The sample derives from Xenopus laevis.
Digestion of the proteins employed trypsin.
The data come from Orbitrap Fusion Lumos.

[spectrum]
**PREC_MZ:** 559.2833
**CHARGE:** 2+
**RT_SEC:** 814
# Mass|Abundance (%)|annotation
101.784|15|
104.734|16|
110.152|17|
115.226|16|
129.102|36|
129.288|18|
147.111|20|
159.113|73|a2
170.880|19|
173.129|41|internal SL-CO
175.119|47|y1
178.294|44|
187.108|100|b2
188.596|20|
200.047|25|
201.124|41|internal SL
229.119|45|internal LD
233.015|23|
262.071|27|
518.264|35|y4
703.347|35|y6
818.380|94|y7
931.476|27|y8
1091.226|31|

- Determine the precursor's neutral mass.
  Using (m/z − 1.00728) × 2, the mass is 1116.552 Da.

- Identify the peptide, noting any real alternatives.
  VSLDGQSQQR (confidence 99%)

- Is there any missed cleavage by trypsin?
  None were missed.